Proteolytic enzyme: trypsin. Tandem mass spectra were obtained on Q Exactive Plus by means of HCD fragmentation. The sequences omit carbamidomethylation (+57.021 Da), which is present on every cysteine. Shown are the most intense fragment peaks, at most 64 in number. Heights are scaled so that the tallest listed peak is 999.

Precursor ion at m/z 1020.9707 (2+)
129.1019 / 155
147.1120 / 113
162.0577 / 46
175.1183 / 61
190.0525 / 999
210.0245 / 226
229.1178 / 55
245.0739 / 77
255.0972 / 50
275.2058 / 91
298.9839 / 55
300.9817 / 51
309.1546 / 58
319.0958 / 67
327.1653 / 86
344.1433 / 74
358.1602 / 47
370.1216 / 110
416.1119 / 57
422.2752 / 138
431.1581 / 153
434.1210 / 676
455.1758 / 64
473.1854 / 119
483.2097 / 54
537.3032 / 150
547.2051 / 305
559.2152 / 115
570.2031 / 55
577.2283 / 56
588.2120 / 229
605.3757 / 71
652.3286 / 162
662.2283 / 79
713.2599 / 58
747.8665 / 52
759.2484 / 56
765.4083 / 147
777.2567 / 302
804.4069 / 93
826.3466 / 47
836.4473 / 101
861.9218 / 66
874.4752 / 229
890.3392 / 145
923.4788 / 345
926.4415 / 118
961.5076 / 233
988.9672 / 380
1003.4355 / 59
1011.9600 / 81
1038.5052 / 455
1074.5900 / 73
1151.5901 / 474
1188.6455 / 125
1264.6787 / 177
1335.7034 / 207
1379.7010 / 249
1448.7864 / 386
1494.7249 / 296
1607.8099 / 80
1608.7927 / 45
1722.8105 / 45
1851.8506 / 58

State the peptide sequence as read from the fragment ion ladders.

Neutral mass 2039.927 Da (precursor m/z 1020.9707, 2+).

y-ion series, C-terminus onward, starting at 19.018 (water plus a proton):
y1 147.1120: +128.0942 = K
y2 275.2058: +128.0938 = K
y3 422.2752: +147.0694 = F
y4 537.3032: +115.0280 = D
y5 652.3286: +115.0254 = D
y6 765.4083: +113.0797 = L/I
y7 836.4473: +71.0390 = A
y8 923.4788: +87.0315 = S
y9 1038.5052: +115.0264 = D
y10 1151.5901: +113.0849 = L/I
y11 1264.6787: +113.0886 = L/I
y12 1379.7010: +115.0223 = D
y13 1494.7249: +115.0239 = D
y14 1607.8099: +113.0850 = L/I
Going from the last y ion to the whole peptide (MH+): 433.12 = residues left unassigned

Reading the b ions from the N-terminus, with a proton (1.007) as the start:
b1 190.0525: +189.0452 = M(+15.99) with the terminal +42.01
b2 319.0958: +129.0433 = E
b3 434.1210: +115.0252 = D
b4 547.2051: +113.0841 = L/I
b5 662.2283: +115.0232 = D
b6 777.2567: +115.0284 = D
b7 890.3392: +113.0825 = L/I

The matched peptide is (ac)-M(ox)EDLDDLLDSALDDFKK, calculated mass 2039.925 Da. The ladders do not distinguish L from I.

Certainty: 0.99
Annotation: y1-H2O (129.10) | y1 (147.11) | a1 (162.06) | b1 (190.05) | internal DL (229.12) | internal ED (245.07) | b2-CH4SO (255.10) | y2 (275.21) | b2 (319.10) | internal DLD (344.14) | internal EDL (358.16) | b3-CH4SO (370.12) | b3-H2O (416.11) | y3 (422.28) | b3 (434.12) | internal EDLD (473.19) | b4-CH4SO (483.21) | y4 (537.30) | b4 (547.21) | y5 (652.33) | b5 (662.23) | b6-CH4SO (713.26) | y13 2+ (747.87) | b6-H2O (759.25) | y6 (765.41) | b6 (777.26) | y14 2+ (804.41) | b7-CH4SO (826.35) | y7 (836.45) | y15 2+ (861.92) | b7 (890.34) | y8 (923.48) | y16 2+ (926.44) | precursor-CH4SO 2+ (988.97) | precursor-H2O 2+ (1011.96) | y9 (1038.51) | y10 (1151.59) | y11 (1264.68) | y12 (1379.70) | y13 (1494.72) | y14 (1607.81)